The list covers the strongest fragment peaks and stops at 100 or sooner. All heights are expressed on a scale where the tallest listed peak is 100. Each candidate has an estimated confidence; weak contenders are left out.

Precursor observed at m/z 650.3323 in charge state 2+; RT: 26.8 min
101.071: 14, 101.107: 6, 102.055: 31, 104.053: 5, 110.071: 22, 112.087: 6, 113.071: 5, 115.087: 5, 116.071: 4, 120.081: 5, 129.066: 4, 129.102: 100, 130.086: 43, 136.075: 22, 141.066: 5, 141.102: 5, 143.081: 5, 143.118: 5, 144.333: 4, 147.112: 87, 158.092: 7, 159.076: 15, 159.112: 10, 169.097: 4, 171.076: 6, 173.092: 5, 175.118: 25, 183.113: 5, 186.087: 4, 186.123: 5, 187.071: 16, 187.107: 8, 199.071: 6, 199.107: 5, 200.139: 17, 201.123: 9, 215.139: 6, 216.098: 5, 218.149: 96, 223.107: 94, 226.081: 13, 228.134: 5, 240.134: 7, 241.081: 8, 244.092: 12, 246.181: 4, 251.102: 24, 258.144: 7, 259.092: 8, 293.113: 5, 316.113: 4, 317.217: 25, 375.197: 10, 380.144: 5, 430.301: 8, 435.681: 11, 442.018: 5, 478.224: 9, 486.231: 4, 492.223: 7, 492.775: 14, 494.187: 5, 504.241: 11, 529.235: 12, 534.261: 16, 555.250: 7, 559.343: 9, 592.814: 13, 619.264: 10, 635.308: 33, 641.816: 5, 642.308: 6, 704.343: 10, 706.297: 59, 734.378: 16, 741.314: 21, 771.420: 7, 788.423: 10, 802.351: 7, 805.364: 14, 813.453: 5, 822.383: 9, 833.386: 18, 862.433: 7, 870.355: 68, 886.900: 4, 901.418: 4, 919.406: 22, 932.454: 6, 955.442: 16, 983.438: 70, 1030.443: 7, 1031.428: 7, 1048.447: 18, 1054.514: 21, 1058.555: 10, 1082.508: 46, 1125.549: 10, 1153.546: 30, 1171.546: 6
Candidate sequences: {"DAEGRPDEIVAK": 0.99}
Formula: C54H90N16O21
Precursor error: +2.6 ppm
Bonds covered: 9 of 11
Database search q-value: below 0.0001
Protein match: Ubiquitin carboxyl-terminal hydrolase 4 (usp4, A0A671VQB3)
Location: 441-452
Taxon: Sparus aurata
Precursor neutral mass: 1298.650 Da
Residues whose order the peaks leave open: G4-R5, P6-D7
Peak identities:
* 101.107 = Imm-K
* 102.055 = Imm-E
* 112.087 = Imm-R-NH3
* 129.102 = y1-H2O
* 130.086 = y1-NH3
* 147.112 = y1
* 159.076 = a2
* 187.071 = b2
* 200.139 = y2-H2O
* 201.123 = y2-NH3
* 218.149 = y2
* 316.113 = b3
* 317.217 = y3
* 430.301 = y4
* 435.681 = b8^2+
* 492.223 = b9^2+
* 492.775 = y9^2+
* 529.235 = b5
* 559.343 = y5
* 592.814 = y11^2+
* 641.816 = parent-NH3^2+
* 741.314 = b7
* 771.420 = y7
* 870.355 = b8
* 955.442 = a9
* 983.438 = b9
* 1054.514 = a10
* 1082.508 = b10
* 1125.549 = a11
* 1153.546 = b11

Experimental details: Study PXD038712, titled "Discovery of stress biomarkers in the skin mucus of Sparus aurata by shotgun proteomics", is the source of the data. The specimen is from Sparus aurata. The sample: material: skin mucus; treatment: hypoxia. Protease for the digest: trypsin. Instrument = Q Exactive.